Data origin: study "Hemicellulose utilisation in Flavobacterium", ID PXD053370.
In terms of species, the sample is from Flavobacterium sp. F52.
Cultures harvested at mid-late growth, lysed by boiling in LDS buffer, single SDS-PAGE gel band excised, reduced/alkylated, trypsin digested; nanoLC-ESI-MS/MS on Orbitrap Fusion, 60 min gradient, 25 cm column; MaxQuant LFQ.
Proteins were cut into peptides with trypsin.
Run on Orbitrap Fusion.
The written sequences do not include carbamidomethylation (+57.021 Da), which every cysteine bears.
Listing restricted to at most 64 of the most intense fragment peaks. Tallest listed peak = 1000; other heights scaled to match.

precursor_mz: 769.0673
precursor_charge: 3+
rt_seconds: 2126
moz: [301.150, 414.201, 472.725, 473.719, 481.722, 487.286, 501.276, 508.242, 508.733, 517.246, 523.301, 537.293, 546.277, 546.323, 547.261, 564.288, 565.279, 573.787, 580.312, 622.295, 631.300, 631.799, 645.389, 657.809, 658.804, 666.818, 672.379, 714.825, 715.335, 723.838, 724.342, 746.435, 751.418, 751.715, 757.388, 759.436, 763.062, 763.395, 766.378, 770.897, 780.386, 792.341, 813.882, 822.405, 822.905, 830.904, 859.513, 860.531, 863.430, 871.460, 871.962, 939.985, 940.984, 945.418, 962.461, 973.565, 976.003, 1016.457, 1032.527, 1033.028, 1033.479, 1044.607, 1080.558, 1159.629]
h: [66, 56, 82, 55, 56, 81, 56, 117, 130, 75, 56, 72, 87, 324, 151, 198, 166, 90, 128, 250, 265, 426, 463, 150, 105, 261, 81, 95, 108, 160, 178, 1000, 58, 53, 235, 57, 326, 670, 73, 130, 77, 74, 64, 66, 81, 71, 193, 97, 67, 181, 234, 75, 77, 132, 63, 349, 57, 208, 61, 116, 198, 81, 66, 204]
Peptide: QLNAHPWDALDANLTVGDKVK
Confidence: very high
Alternatives: none in contention
Formula: C102H161N29O32 | Theoretical neutral mass: 2304.1862 Da | Bond coverage: 12 of 20 | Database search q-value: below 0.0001 | Measured neutral mass: 2304.180 Da | Residues the ladder does not order: Q1-L2, N3-A4, P6-D8, G17-K21
Fragment matches:
  301.150 internal-GDK
  472.725 b8-H2O++
  481.722 b8++
  487.286 y9++
  508.242 b9-H2O++
  508.733 b9-NH3++
  517.246 b9++
  546.277 b5-H2O+
  546.323 y5+
  547.261 b5-NH3+
  564.288 b5+
  565.279 b10-NH3++
  573.787 b10++
  580.312 y11++
  622.295 b11-H2O++
  631.300 b11++
  645.389 y6+
  657.809 b12-H2O++
  666.818 b12++
  672.379 y13++
  714.825 b13-H2O++
  715.335 b13-NH3++
  723.838 b13++
  724.342 b13++ M+1
  746.435 y7+
  763.062 parent-H2O+++
  763.395 parent-NH3+++
  780.386 b14++
  830.904 b15++
  859.513 y8+
  871.460 y16++
  871.962 y16++ M+1
  939.985 y17++
  945.418 b8-NH3+
  973.565 y9+
  1016.457 b9-NH3+
  1032.527 y19++
  1033.028 y19++ M+1
  1033.479 b9+
  1044.607 y10+
  1080.558 y20-NH3++
  1159.629 y11+